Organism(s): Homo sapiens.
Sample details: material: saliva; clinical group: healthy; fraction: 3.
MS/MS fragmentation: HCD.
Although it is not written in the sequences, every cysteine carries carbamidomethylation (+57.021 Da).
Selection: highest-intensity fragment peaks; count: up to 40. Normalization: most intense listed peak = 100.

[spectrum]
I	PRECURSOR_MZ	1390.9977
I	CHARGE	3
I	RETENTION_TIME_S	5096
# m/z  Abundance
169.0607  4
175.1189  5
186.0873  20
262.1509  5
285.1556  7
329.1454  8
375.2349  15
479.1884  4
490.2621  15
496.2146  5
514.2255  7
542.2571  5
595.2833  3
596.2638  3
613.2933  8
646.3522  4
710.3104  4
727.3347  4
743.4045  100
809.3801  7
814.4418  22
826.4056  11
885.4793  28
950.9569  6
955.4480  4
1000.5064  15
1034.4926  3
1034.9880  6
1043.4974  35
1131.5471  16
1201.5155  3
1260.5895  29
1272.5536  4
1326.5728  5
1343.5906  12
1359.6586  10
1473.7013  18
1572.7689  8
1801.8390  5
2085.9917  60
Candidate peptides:
1. ELAYLKKNHEEEM(ox)NALRGQVGGDVNVEMDAAPGVDLSR (fairly high, 90%)
Modified residues: oxidation on M13
Calculated mass: 4170.0110 Da
Mass error: -9.5 ppm
Intensity explained: 83%
Measured neutral mass: 4169.971 Da
Fragment matches: 175.12 is y1+ | 186.09 is internal NA | 262.15 is y2+ | 285.16 is internal GQV | 329.15 is internal DVN | 375.23 is y3+ | 490.26 is y4+ | 646.35 is y6+ | 743.40 is y7+ | 814.44 is y8+ | 885.48 is y9+ | 950.96 is y19++ | 1000.51 is y10+ | 1034.49 is y21-H2O++ | 1034.99 is y21-NH3++ | 1043.50 is y21++ | 1131.55 is y11+ | 1260.59 is y12+ | 1359.66 is y13+ | 1473.70 is y14+ | 1572.77 is y15+ | 1801.84 is y18+ | 2085.99 is y21+